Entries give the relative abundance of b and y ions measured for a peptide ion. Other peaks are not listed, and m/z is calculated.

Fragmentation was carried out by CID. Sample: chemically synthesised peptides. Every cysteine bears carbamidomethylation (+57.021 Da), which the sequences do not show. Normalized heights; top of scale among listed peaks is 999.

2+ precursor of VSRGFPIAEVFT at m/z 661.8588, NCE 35
(267.134 160) (y2)
(343.209 20) (b3)
(366.202 30) (y3)
(400.230 10) (b4)
(414.740 30) (b8^2)
(479.261 180) (b9^2)
(495.245 50) (y4)
(528.795 470) (b10^2)
(547.299 200) (b5)
(566.282 120) (y5)
(602.330 999) (b11^2)
(612.325 160) (y11^2)
(644.352 360) (b6)
(757.436 160) (b7)
(776.419 120) (y7)
(828.473 100) (b8)
(923.487 20) (y8)
(957.515 280) (b9)
(980.509 10) (y9)
(1056.584 599) (b10)
(1203.652 30) (b11)

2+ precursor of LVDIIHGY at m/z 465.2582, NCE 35
(182.081 70) (y1)
(213.160 290) (b2)
(239.103 20) (y2)
(245.126 10) (y4^2)
(328.187 70) (b3)
(374.721 10) (b7^2)
(376.162 40) (y3)
(441.271 60) (b4)
(489.246 110) (y4)
(554.355 20) (b5)
(602.330 70) (y5)
(691.414 20) (b6)
(717.357 999) (y6)
(748.435 60) (b7)
(816.425 40) (y7)

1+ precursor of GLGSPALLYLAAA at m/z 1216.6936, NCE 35
(596.340 30) (b7)
(709.424 80) (b8)
(872.488 200) (b9)
(902.535 90) (y9)
(985.572 360) (b10)
(1046.588 20) (y11)
(1056.609 709) (b11)
(1127.646 999) (b12)